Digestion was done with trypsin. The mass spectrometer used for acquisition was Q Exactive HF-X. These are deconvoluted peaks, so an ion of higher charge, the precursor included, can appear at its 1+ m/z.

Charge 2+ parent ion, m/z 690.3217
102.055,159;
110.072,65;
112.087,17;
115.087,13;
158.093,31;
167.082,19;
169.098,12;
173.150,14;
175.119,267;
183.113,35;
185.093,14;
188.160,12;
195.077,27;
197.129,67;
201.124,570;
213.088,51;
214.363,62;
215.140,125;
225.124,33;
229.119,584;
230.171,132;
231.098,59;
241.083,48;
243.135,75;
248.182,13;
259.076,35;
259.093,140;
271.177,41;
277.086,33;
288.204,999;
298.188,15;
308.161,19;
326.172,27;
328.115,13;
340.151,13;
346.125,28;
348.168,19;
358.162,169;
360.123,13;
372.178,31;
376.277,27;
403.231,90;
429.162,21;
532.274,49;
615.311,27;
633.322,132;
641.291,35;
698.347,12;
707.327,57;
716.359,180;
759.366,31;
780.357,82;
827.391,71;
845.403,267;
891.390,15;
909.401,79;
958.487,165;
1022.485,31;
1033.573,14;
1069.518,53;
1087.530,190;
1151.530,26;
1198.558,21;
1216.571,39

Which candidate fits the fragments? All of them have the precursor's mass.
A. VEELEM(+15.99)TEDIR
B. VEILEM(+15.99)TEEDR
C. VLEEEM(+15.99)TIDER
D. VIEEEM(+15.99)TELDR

Candidate A: VEELEM(+15.99)TEDIR. Matched b and y ions by option: 11 for A, 3 for B, 5 for C and 6 for D.

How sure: 99%
Peak labels:
imm. E	102.055
imm. R-NH3	112.087
y1-NH3	158.093
y1	175.119
a2	201.124
TE-H2O internal	213.088
EL-CO internal	215.140
EL-H2O internal	225.124
b2	229.119
TE internal	231.098
EE-H2O internal	241.083
EL internal	243.135
EM(+15.99)-H2O internal	259.076
EE internal	259.093
y2-NH3	271.177
EM(+15.99) internal	277.086
y2	288.204
y5-H2O++	308.161
TED-H2O internal	328.115
b3-H2O	340.151
TED internal	346.125
b3	358.162
EEL internal	372.178
y3	403.231
y4	532.274
y5-H2O	615.311
y5	633.322
y6-CH4SO	716.359
y6	780.357
y7-CH4SO	845.403
y7-H2O	891.390
y7	909.401
y8-CH4SO	958.487
y8	1022.485
y9-CH4SO	1087.530
y9	1151.530
y10-CH4SO	1216.571